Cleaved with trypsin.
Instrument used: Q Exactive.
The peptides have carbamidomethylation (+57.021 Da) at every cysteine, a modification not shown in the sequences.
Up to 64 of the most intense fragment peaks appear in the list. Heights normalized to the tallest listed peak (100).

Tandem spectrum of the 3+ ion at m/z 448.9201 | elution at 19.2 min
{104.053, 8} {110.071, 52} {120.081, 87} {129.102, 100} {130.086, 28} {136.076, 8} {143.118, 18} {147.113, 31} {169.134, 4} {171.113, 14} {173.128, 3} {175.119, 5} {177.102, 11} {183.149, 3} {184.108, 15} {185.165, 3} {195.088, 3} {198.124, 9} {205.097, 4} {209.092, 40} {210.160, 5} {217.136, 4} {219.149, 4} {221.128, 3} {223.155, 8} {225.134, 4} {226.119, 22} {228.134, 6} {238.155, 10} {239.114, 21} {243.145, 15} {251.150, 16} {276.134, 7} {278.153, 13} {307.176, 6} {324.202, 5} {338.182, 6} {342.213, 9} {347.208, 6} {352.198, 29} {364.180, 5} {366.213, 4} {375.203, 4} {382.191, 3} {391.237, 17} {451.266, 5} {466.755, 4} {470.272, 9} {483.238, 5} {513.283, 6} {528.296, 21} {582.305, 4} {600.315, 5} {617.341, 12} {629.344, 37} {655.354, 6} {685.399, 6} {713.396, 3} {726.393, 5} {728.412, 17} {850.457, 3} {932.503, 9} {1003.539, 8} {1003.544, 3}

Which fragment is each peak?
y1 (147.113), y2 (278.153), y3 (391.237), y4 (528.296), y5 (629.344), y6 (728.412), y8 (932.503), y8++ (466.755), y9 (1003.539), b2 (243.145), b3 (342.213), b5 (470.272), b6 (617.341), y1-H2O (129.102), y1-NH3 (130.086), b2-H2O (225.134), b2-NH3 (226.119), b3-H2O (324.202), b4-H2O++ (198.124), b6-NH3 (600.315), VA-CO internal (143.118), VA internal (171.113), GF-CO internal (177.102), GF internal (205.097), HL-CO internal (223.155), VAG internal (228.134), TH internal (239.114), HL internal (251.150), AGF internal (276.134), VTH internal (338.182), THL internal (352.198), VAGF internal (375.203), HLM internal (382.191), VTHL internal (451.266), THLM internal (483.238), imm. M (104.053), imm. H (110.071), imm. F (120.081)

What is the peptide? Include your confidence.
#1 NKVAGFVTHLMK [confident, 99%]